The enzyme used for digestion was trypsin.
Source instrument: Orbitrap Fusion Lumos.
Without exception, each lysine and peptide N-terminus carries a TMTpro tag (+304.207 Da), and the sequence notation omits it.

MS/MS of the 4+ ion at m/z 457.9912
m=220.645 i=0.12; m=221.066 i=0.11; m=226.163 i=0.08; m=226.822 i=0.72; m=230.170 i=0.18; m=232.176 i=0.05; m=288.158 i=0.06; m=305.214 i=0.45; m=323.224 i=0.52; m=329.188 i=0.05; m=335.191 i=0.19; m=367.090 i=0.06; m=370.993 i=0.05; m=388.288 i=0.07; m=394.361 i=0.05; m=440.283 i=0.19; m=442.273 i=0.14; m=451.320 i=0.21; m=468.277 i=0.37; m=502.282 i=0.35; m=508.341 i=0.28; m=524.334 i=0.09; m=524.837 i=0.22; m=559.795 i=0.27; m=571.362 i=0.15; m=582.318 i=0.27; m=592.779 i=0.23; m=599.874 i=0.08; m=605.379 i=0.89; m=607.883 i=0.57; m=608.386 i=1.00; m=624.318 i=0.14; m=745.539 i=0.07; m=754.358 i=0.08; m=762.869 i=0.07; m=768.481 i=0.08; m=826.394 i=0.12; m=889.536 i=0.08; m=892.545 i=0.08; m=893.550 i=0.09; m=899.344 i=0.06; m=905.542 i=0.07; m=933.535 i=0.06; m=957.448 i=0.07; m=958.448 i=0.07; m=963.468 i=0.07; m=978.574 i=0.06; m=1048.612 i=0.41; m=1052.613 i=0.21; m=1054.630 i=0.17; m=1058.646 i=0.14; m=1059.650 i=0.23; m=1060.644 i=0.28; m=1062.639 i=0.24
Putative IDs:
1) YNEDSRDHGK (confidence 99%)
PTMs: only the fixed ones
Mass error: -0.2 ppm
Backbone bonds with an ion: 7 of 9
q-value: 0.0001
Neutral mass: 1827.936 Da
Residues the ladder does not order: S5-D7
Marked peaks:
226.163: y1(2+)
305.214: intact tag
335.191: y6(3+)
440.283: a1
451.320: y1
468.277: b1
502.282: y6(2+)
508.341: y2
559.795: y7(2+)
582.318: b2
592.779: b7(2+)
624.318: y8(2+)
826.394: b4